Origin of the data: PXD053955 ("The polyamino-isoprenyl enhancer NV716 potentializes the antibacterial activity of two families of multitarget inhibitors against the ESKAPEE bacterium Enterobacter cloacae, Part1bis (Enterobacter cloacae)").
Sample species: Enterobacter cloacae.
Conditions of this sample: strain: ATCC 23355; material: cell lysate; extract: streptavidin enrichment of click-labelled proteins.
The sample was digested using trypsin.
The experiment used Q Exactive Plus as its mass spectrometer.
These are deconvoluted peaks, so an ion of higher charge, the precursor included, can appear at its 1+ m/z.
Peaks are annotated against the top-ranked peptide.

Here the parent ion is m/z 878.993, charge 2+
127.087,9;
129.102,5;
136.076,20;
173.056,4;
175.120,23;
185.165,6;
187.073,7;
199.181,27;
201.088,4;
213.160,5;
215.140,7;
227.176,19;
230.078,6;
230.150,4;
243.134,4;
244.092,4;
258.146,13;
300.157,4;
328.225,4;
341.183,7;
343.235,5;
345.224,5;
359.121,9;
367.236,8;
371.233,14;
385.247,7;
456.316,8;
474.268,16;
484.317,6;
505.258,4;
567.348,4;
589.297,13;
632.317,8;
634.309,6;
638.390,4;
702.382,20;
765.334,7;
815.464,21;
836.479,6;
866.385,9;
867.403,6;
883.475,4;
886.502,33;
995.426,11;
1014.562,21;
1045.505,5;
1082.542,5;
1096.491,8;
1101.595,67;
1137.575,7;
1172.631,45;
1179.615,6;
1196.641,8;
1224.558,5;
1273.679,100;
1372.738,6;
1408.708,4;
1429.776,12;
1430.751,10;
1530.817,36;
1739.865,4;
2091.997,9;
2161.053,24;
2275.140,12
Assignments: y1 = 175.120, a2 = 199.181, int EA = 201.088, int IT = 215.140, b2 = 227.176, int TGV = 258.146, int EAV = 300.157, b3 = 328.225, y3 = 345.224, b4-H2O = 367.236, int ITGV = 371.233, b4 = 385.247, a5 = 456.316, y4 = 474.268, b5 = 484.317, b6-H2O = 567.348, y5 = 589.297, b7-H2O = 638.390, y6 = 702.382, y7 = 815.464, y8 = 886.502, y9 = 1014.562, y10 = 1101.595, y11 = 1172.631, y12 = 1273.679, y13 = 1372.738, y14 = 1429.776, y15 = 1530.817
Peptide matches: {"IITGVTASQALLDEAVR": "99%"}
Molecular formula: C76H133N21O26
Bond coverage: 14 of 16
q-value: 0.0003
Neutral mass: 1755.971 Da